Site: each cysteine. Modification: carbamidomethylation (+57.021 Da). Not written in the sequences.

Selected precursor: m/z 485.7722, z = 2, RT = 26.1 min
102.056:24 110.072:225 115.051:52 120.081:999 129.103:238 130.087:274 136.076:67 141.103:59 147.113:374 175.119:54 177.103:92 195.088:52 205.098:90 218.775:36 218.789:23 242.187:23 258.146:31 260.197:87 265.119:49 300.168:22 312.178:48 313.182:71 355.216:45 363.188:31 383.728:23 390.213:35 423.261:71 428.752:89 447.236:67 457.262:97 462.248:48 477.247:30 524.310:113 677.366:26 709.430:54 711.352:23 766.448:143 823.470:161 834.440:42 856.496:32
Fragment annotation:
ion	m/z
imm F	120.081
y1	147.113
y1-NH3	130.087
y1-H2O	129.103
y6	823.470
y5	766.448
y4	524.310
a2	177.103
b2	205.098
y2	260.197
y3	423.261
b3	447.236
imm Y	136.076
internal TY	265.119
y2-H2O	242.187
y5++	383.728
b5	711.352
internal GK(gg)	300.168
Interpretation: FGK(gg)TYLK
ID confidence: 0.99
Not ruled out: none
PTMs: a diglycine remnant of ubiquitin on K3; Chemical formula: C46H71N11O12; Monoisotopic mass: 969.5284 Da; Precursor mass error: +1.5 ppm; Share of listed intensity explained: 71%; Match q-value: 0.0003; Measured neutral mass: 969.530 Da

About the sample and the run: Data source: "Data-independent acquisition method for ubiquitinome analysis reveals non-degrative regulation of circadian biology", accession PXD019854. The sample was obtained from Homo sapiens. The study develops a data-independent acquisition workflow for antibody-enriched diGly (ubiquitin remnant) peptides and applies it to TNF signaling and the circadian ubiquitinome in human cell lines. Sample details: strain: U2OS; material: cells; treatment: MG132 (proteasome inhibitor); dose: 10 µM; time: 4 h; medium: DMEM with 10% fetal bovine serum; extract: diGly (K-ε-GG) antibody enrichment; fraction: pool P2. enzyme=trypsin. The instrument in this experiment was Q Exactive; ions were fragmented by HCD.